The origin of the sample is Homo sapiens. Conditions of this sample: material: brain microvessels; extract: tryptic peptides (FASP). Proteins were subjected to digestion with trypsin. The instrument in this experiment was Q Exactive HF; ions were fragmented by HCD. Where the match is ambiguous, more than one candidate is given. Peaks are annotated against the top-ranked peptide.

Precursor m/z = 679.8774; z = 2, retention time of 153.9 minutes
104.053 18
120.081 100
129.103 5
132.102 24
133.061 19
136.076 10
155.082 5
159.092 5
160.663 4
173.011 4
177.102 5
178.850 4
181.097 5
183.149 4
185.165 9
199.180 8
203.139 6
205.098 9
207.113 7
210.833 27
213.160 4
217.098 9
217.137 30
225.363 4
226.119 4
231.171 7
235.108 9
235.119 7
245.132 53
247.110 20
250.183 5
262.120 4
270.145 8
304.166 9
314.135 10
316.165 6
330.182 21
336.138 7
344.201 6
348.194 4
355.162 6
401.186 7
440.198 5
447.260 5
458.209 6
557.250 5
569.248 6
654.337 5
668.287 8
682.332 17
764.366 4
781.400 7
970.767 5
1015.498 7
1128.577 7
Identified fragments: 132.10 [y1], 231.17 [y2], 235.11 [b2], 348.19 [b3], 447.26 [b4], 1015.50 [b9], 1128.58 [b10], 213.16 [y2-H2O], 217.10 [b2-H2O], 330.18 [b3-H2O], 207.11 [a2], 569.25 [internal PHNYG], 682.33 [internal PHNYGL], 120.08 [immonium F], 136.08 [immonium Y]
Candidates, best first:
#1 FSLVPHNYGLVL	99%
Chemical formula: C66H99N15O16
Calculated monoisotopic mass: 1357.7394 Da
Precursor mass error: +0.6 ppm
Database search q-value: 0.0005
Protein: Protein Niban 2 (NIBAN2, Q96TA1)
Organism: Homo sapiens
Observed mass: 1357.740 Da
Residues whose order the peaks leave open: F1-S2, P5-G9